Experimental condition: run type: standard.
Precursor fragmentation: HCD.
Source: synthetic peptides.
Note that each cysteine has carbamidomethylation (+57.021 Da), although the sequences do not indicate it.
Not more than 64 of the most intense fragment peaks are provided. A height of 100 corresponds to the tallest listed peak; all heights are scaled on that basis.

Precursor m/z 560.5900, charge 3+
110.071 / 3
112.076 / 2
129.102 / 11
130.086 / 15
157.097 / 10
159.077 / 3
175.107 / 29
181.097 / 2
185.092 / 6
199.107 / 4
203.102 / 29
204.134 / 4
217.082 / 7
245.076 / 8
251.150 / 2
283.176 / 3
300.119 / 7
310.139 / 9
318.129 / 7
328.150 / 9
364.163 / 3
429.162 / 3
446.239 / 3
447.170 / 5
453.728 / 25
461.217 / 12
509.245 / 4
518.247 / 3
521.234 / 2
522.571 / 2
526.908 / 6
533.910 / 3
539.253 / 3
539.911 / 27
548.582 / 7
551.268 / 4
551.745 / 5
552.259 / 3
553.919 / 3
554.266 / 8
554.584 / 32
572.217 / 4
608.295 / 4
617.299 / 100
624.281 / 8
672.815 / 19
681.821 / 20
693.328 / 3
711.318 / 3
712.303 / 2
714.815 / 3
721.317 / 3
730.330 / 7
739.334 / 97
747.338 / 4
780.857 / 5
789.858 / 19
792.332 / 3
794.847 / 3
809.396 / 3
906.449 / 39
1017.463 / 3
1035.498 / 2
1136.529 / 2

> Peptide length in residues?
Number of residues: 15.

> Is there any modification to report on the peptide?
None.

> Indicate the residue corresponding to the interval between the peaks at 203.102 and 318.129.
The gap comes to 115.027. The residue that fits is aspartate (D), residue mass 115.027.

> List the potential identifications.
1. TTDEPTEPGKYPCGK: very strong

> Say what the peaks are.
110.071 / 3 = unknown
112.076 / 2 = unknown
129.102 / 11 = y1-H2O
130.086 / 15 = y1-NH3
157.097 / 10 = unknown
159.077 / 3 = unknown
175.107 / 29 = a2
181.097 / 2 = PT-H2O internal
185.092 / 6 = b2-H2O
199.107 / 4 = PT internal
203.102 / 29 = b2
204.134 / 4 = y2
217.082 / 7 = TD internal
245.076 / 8 = DE internal
251.150 / 2 = unknown
283.176 / 3 = PGK internal
300.119 / 7 = b3-H2O
310.139 / 9 = EPT-H2O internal
318.129 / 7 = b3
328.150 / 9 = EPT internal
364.163 / 3 = y3
429.162 / 3 = b4-H2O
446.239 / 3 = PGKY internal
447.170 / 5 = b4
453.728 / 25 = y8 2+
461.217 / 12 = y4
509.245 / 4 = y9-H2O 2+
518.247 / 3 = y9 2+
521.234 / 2 = unknown
522.571 / 2 = unknown
526.908 / 6 = y14 3+
533.910 / 3 = unknown
539.253 / 3 = unknown
539.911 / 27 = unknown
548.582 / 7 = unknown
551.268 / 4 = unknown
551.745 / 5 = unknown
552.259 / 3 = unknown
553.919 / 3 = unknown
554.266 / 8 = unknown
554.584 / 32 = prec-H2O 3+
572.217 / 4 = unknown
608.295 / 4 = y11-H2O 2+
617.299 / 100 = y11 2+
624.281 / 8 = y5
672.815 / 19 = y12-H2O 2+
681.821 / 20 = y12 2+
693.328 / 3 = unknown
711.318 / 3 = unknown
712.303 / 2 = unknown
714.815 / 3 = unknown
721.317 / 3 = unknown
730.330 / 7 = y13-H2O 2+
739.334 / 97 = y13 2+
747.338 / 4 = unknown
780.857 / 5 = y14-H2O 2+
789.858 / 19 = y14 2+
792.332 / 3 = unknown
794.847 / 3 = unknown
809.396 / 3 = y7
906.449 / 39 = y8
1017.463 / 3 = unknown
1035.498 / 2 = y9
1136.529 / 2 = y10